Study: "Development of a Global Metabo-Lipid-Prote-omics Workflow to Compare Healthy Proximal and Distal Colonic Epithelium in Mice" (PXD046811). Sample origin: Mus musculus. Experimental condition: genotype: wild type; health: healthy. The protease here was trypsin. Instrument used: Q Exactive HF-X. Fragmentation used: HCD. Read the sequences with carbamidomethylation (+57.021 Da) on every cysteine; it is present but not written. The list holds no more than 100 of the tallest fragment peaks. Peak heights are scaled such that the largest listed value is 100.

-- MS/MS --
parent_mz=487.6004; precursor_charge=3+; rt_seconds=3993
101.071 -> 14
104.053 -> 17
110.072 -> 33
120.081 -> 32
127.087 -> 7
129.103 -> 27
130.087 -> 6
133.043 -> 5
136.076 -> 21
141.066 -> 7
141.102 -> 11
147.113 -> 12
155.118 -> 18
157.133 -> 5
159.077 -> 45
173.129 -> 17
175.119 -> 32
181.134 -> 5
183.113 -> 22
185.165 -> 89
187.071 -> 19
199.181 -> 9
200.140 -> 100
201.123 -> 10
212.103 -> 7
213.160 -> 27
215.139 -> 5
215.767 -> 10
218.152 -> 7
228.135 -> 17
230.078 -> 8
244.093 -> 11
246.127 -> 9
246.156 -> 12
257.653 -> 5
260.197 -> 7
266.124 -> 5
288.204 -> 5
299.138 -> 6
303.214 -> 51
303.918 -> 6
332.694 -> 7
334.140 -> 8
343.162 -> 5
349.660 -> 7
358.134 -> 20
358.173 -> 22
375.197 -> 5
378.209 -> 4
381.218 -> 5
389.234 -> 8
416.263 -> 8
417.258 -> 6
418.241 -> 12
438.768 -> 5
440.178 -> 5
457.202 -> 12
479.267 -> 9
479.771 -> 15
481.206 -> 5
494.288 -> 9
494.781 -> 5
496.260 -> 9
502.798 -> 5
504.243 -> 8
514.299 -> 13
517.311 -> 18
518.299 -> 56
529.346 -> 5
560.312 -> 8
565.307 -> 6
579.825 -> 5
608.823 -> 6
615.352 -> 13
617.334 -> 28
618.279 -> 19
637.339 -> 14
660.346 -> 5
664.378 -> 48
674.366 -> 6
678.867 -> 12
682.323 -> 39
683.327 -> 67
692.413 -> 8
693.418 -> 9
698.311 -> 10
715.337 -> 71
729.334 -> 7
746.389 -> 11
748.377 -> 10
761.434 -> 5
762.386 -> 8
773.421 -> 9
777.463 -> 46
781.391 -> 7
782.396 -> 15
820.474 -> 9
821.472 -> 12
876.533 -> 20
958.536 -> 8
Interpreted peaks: 101.071 immonium Q, 120.081 immonium F, 175.119 y1+, 200.140 a2+, 228.135 b2+, 303.214 y2+, 332.694 y5++, 343.162 int. IND, 358.134 int. NDQ, 389.234 y6++, 418.241 y3+, 438.768 y7++, 440.178 b4-NH3+, 457.202 b4+, 494.288 y8-NH3++, 502.798 y8++, 517.311 y4+, 560.312 y9++, 608.823 y10-NH3++, 617.334 y10++, 664.378 y5+, 777.463 y6+, 876.533 y7+
Hits:
1. NINDQVLFVDKR (very high)
PTMs: none
Elemental formula: C64H105N19O20
Monoisotopic mass: 1459.7783 Da
Mass error: +0.7 ppm
Explained intensity: 32%
From protein: Interleukin-18 (Il18, P70380)
Measured neutral mass: 1459.779 Da
Likely also present: KIEFPMPNEEAR, charge 3, m/z 487.58; its peaks: 246.156 y2+, 375.197 y3+, 504.243 y4+, 518.299 b4+, 615.352 b5+, 715.337 y6+, 746.389 b6+